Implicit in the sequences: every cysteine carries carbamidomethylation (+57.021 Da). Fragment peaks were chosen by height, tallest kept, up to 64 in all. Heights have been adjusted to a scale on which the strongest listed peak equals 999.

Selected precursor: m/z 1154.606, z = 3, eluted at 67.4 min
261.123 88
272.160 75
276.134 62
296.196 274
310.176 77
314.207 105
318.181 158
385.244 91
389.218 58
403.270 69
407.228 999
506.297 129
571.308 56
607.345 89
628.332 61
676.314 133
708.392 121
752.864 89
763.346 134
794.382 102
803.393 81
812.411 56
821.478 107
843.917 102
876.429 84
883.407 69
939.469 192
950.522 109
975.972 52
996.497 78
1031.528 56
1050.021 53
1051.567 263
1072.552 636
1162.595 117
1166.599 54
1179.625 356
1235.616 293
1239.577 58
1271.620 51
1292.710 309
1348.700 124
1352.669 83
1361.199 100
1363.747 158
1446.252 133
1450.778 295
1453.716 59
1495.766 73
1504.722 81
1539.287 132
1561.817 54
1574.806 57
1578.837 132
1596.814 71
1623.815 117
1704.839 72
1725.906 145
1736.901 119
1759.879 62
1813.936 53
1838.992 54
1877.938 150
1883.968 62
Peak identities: 310.176 [y2 +YK] | 407.228 [y3 +P] | 506.297 [y4 +V] | 607.345 [y5 +T] | 708.392 [y6 +T] | 821.478 [y7 +L] | 950.522 [y8 +E] | 1051.567 [y9 +T] | 1179.625 [y10 +Q] | 1292.710 [y11 +I] | 1363.747 [y12 +A] | 1450.778 [y13 +S] | 1578.837 [y14 +Q] | 1725.906 [y15 +F] | 1838.992 [y16 +L] | 1361.199 [y25++] | 1446.252 [y27++ +GI] | 1539.287 [y29++ +N(deam)A] | 1574.806 [y30++ +A] | 314.207 [b3 +LSL] | 385.244 [b4 +A] | 571.308 [b6 +N(deam)A] | 628.332 [b7 +G] | 1453.716 [b15] | 1623.815 [b17 +GL] | 812.411 [b17++] | 1736.901 [b18 +L] | 1883.968 [b19 +F] | 389.218 [y3-H2O] | 1561.817 [y14-NH3] | 296.196 [b3-H2O] | 939.469 [b11-NH3] | 1162.595 [b13-H2O] | 261.123 [PY internal] | 272.160 [SLA internal] | 276.134 [FQ internal]
Match: LSLAN(deam)AGIGSASHLCGLLFQSAIQTELTTVPYK
Posterior probability: 0.95
Intensity explained: 63%
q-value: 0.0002
From protein: Probable extra-cytoplasmic solute receptor (H16_A0198, Q0KF71)
Location: 155-187
Precursor neutral mass: 3460.796 Da
Stretches of unproven order: L1-L3, N5-A6, G9-C15, G16-L17, Y32-K33

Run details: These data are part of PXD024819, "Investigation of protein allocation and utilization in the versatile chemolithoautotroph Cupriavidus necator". The sample derives from Cupriavidus necator H16. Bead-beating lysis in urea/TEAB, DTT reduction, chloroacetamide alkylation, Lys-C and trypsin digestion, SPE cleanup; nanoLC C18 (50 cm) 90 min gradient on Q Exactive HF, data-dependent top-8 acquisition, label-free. Sample conditions: strain: H16 (DSM 428); genome: GCA_000009285.2; material: whole cells; setting: chemostat steady state; medium: minimal medium, ammonium limitation (fructose carbon source); dilution rate: 0.25 per hour. Proteolytic enzyme: trypsin. The measurements used Q Exactive HF as the mass spectrometer and HCD for fragmentation.